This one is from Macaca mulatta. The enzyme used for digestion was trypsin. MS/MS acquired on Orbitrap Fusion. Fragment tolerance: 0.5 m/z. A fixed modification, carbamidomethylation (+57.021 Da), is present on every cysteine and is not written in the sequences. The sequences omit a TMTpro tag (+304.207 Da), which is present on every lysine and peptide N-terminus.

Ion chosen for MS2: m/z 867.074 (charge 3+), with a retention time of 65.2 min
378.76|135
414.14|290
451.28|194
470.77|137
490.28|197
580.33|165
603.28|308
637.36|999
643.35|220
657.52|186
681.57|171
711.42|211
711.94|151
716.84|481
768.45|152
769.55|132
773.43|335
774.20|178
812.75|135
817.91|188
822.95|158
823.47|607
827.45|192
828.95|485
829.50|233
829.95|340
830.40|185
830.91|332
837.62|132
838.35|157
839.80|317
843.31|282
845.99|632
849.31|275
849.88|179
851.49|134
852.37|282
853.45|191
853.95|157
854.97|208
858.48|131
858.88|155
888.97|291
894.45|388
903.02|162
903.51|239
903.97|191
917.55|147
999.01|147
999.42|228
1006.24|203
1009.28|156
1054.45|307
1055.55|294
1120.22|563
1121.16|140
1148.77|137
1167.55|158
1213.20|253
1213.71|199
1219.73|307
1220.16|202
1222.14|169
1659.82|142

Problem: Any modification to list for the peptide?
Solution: Yes, the peptide carries oxidation on M11.

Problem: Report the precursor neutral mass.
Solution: Take the m/z, subtract 1.00728, multiply what remains by 3, and you get 2598.200 Da.

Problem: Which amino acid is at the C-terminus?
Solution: Arginine [R].

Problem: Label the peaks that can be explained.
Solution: 378.76 = b5^2, 414.14 = b6^2, 470.77 = b7^2, 490.28 = y4 or b3, 603.28 = y5, 643.35 = b10^2, 716.84 = b11^2, 773.43 = b12^2, 823.47 = y7, 827.45 = b6, 888.97 = b14^2, 894.45 = y8, 917.55 = b15^2, 999.42 = b16^2, 1054.45 = y9, 1120.22 = b18^2, 1148.77 = b19^2, 1167.55 = y10, 1213.20 = b20^2, 1659.82 = y14

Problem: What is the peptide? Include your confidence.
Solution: GAGHEAITEDM[Oxidation]LCAGYLEGER (confidence 0.99)

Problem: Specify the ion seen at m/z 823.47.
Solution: The annotation at m/z 823.47 is y7, which stands for the last 7 residues (GYLEGER), charge 1+.

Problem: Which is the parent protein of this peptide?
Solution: Serine protease 22 (PRSS22, A0A1D5R5A4), residues 321 to 341; number of other genes with the same peptide: 1.

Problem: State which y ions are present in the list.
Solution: y5, y7, y8, y9, y10 and y14.

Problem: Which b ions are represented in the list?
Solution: b5, b6, b7, b10, b11, b12, b14, b15, b16, b18, b19 and b20.